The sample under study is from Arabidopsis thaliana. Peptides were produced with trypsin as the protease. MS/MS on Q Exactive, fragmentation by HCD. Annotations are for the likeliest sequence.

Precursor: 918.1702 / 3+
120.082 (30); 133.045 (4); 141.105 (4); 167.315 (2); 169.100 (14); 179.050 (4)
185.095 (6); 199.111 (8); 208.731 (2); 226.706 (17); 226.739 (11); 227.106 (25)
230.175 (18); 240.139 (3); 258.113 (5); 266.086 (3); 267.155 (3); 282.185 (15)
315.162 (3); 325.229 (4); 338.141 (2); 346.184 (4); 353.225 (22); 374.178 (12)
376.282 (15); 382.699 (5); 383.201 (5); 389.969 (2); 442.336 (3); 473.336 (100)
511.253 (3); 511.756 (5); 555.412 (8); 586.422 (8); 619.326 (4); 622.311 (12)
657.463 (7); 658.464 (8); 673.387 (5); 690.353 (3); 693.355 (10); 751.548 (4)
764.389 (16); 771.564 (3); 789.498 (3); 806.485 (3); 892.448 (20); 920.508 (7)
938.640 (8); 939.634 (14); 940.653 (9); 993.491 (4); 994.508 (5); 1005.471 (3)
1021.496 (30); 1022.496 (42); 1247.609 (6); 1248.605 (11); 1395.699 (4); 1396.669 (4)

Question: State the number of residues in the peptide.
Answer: The peptide is 22 residues long.

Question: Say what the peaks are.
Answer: imm. F (120.082), int. AP-CO (141.105), int. AP (169.100), int. EP-CO (199.111), int. EP (227.106), intact tag (230.175), int. APA (240.139), int. QE (258.113), int. PAL (282.185), int. APAL (353.225), int. PEF (374.178), y1 (376.282), y2 (473.336), y3 (586.422), b4 (622.311), y4 (657.463), b5 (693.355), b6 (764.389), b7 (892.448), y7 (938.640), a8 (993.491), b8 (1021.496), b10 (1247.609)

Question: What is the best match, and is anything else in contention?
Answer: {"[TMT6plex]-GYGDAAQEPEFFTTAPALAIPK[TMT6plex]": "99%"}

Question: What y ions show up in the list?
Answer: y1, y2, y3, y4 and y7.